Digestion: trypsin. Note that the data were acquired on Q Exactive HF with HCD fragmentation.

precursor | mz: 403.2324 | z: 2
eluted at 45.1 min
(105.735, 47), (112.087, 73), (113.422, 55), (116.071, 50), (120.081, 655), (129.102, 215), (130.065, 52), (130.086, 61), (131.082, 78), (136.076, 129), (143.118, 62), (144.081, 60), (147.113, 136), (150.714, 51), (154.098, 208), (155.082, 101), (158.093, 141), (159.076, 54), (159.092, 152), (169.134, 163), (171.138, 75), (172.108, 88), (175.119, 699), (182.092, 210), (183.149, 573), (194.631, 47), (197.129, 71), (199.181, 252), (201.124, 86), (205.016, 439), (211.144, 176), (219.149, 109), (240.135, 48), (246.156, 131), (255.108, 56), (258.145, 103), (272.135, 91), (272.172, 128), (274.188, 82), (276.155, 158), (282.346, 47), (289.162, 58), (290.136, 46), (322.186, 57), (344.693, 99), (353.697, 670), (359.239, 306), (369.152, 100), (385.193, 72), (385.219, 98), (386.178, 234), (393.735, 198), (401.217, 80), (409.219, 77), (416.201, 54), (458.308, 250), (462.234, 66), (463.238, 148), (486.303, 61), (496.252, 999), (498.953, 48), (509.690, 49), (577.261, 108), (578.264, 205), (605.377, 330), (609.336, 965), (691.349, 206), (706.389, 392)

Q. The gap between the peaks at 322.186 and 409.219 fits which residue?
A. Here the gap is 87.033, a match for serine (S) with its residue mass of 87.032.

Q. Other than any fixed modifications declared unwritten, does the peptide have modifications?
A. Negative.

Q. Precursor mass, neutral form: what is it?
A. Neutral mass: 804.450 Da; formula: (m/z − 1.00728) × 2.

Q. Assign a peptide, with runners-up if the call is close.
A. VPLSSFR
Match confidence: high

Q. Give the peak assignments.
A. y4 496.252; y5 609.336; y1 175.119; y6^2 353.697; immonium F 120.081; int PL-CO 183.149; y6 706.389; int PL 211.144; a2 169.134; y1-NH3 158.093; y6-H2O^2 344.693; int LS 201.124; y3 409.219; immonium R-NH3 112.087; b2 197.129; y2 322.186

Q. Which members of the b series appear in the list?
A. b2.

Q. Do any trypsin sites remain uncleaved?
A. No.

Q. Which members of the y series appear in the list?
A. y1, y2, y3, y4, y5 and y6.